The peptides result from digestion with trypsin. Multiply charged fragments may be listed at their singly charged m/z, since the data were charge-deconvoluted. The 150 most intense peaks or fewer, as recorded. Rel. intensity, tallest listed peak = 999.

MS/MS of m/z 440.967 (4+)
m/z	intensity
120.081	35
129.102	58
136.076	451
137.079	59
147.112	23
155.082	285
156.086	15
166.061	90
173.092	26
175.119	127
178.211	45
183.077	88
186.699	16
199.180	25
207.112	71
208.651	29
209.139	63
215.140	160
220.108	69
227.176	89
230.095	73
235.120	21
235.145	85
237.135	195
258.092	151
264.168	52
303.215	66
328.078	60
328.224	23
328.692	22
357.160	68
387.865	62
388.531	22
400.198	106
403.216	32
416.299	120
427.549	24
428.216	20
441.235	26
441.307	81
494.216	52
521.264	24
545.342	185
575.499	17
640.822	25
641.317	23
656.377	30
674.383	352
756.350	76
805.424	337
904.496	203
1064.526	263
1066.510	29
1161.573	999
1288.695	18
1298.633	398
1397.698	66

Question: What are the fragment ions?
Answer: y9 (1161.57), imm Y (136.08), y10 (1298.63), y5 (674.38), y6 (805.42), y8 (1064.53), y7 (904.50), VH internal (237.14), y4 (545.34), PC[Carbamidomethyl] internal (258.09), y1 (175.12), y3 (416.30), YVH internal (400.20), b2-H2O (183.08), PC[Carbamidomethyl]-CO internal (230.10), PC[Carbamidomethyl]V internal (357.16), y2 (303.22), y11 (1397.70), VH-CO internal (209.14), y9³⁺ (387.87), imm Y 13C (137.08), y4-H2O²⁺ (264.17), VHPC[Carbamidomethyl] internal (494.22), y6²⁺ (403.22), y5-H2O (656.38), y3²⁺ (208.65), a2 (173.09), y10-H2O²⁺ (640.82), y5-H2O²⁺ (328.69), HP internal (235.12)

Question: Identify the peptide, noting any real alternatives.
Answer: EAYVHPC[Carbamidomethyl]VMEELKR, almost certain

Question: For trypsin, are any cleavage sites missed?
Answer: The count is 1, after K13.

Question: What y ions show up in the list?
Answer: y1, y2, y3, y4, y5, y6, y7, y8, y9, y10 and y11.

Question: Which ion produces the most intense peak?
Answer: The peak at m/z 1161.573 belongs to y9, i.e. the last 9 residues (PCVMEELKR), charge 1+.